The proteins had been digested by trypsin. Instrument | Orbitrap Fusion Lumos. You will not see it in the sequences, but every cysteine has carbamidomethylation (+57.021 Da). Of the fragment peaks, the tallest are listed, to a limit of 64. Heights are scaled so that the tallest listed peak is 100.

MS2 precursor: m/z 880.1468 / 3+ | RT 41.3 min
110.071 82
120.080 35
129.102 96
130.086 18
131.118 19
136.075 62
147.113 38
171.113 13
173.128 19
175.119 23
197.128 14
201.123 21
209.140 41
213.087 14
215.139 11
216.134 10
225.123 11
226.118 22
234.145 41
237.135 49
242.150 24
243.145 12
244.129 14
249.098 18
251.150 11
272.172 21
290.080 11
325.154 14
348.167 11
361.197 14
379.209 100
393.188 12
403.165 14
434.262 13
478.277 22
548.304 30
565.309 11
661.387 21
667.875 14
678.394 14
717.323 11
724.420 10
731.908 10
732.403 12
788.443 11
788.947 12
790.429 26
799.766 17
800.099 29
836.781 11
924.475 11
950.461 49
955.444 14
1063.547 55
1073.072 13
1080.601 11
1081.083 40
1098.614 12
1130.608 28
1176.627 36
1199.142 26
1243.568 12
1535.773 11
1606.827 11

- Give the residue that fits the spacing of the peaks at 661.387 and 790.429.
  Observed 129.042, residue mass 129.043, matched to glutamate (E).

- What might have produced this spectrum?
  IQHVSLINKADDKIICEINSLSK
Posterior probability: 99%

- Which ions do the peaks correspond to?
  - immonium H, 110.071
- y1-H2O, 129.102
- y1-NH3, 130.086
- y1, 147.113
- int. SL-CO, 173.128
- int. SL, 201.123
- int. HV-CO, 209.140
- y2-H2O, 216.134
- b2-NH3, 225.123
- y2, 234.145
- int. HV, 237.135
- b2, 242.150
- int. NK, 243.145
- int. DK, 244.129
- int. CE, 290.080
- b3-H2O, 361.197
- b3, 379.209
- int. ICE, 403.165
- y4, 434.262
- b4, 478.277
- y5, 548.304
- b5, 565.309
- y6, 661.387
- b6, 678.394
- b13^2, 731.908
- b14^2, 788.443
- b14^2 isotope, 788.947
- y7, 790.429
- y21^3, 799.766
- y21^3 isotope, 800.099
- y16^2, 924.475
- y8, 950.461
- y9, 1063.547
- y19^2, 1081.083
- y20^2, 1130.608
- y10, 1176.627
- y21^2, 1199.142